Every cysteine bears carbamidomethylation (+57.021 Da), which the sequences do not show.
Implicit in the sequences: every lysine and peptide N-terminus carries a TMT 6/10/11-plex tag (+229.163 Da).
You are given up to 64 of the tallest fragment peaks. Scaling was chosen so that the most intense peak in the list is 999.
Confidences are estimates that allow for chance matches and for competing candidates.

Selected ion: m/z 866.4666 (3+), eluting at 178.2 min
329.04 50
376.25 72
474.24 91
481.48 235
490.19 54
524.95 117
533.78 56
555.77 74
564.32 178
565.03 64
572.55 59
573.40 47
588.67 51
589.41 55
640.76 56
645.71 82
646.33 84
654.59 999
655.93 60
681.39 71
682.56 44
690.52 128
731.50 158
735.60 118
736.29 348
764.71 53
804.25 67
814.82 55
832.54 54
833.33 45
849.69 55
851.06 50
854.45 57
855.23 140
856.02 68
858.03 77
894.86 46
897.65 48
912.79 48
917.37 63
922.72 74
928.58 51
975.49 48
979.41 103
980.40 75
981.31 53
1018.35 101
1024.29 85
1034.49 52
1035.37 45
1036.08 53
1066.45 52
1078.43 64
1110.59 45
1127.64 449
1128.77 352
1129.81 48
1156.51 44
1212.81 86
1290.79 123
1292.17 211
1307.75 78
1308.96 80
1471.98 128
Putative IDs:
1) VSSDITFSQLYPLLNTDWLR | 99%
Formula: C117[13C]4H186N27[15N]O35
Precursor mass error: +1.5 ppm
Matched intensity: 50%
Cleavages seen: 10 of 19
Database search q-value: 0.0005
Protein's organism: Paratrimastix pyriformis
Precursor neutral mass: 2596.378 Da
Peak annotations: 474.24 is y3 | 589.41 is y4 | 690.52 is y5 | 1127.64 is y9 | 564.32 is y9^2+ | 1290.79 is y10 | 646.33 is y10^2+ | 731.50 is b5 | 832.54 is b6 | 979.41 is b7 | 1066.45 is b8 | 1307.75 is b10 | 654.59 is b10^2+ | 736.29 is b11^2+ | 897.65 is b14^2+ | 1110.59 is y9-NH3 | 980.40 is b7 isotope | 1128.77 is y9 isotope

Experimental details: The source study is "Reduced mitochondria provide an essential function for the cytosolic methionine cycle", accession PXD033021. The sample originates from Paratrimastix pyriformis. Recorded for this sample: material: cells; tmt channels: differential centrifugation subcellular fractions (LOPIT). For digestion, trypsin was used. Tandem mass spectra were obtained on Orbitrap Fusion by means of CID fragmentation. MS2 resolution: low (0.5 m/z tolerance).